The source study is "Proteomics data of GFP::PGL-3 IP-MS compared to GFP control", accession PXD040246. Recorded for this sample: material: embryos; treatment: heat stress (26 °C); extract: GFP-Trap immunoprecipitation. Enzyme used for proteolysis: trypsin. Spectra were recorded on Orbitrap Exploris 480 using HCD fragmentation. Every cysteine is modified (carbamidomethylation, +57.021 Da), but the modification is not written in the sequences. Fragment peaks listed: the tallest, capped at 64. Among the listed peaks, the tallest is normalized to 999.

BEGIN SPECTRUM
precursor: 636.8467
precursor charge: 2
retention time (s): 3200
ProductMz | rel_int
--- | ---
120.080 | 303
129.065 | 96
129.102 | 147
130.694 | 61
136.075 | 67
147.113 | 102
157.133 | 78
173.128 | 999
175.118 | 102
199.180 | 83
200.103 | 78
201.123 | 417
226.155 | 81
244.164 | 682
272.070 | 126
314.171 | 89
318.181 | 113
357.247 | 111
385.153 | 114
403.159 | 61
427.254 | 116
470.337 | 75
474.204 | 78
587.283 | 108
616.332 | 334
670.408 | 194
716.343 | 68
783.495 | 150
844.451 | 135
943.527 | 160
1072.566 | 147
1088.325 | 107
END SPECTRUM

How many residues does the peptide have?
A total of 11 residues.

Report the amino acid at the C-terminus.
Lysine [K].

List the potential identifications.
SLECLAEIIPK - 0.99

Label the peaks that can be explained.
y1 at 147.113; y2 at 244.164; y3 at 357.247; y4 at 470.337; y6 at 670.408; y7 at 783.495; y8 at 943.527; y9 at 1072.566; b2 at 201.123; y1-H2O at 129.102; y2-H2O at 226.155; a2 at 173.128; int LAE at 314.171; int LAEI at 427.254

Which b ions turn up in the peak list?
b2.

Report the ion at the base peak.
m/z: 173.128 | Ion: a2 | Description: the first 2 residues (SL), charge 1+, minus CO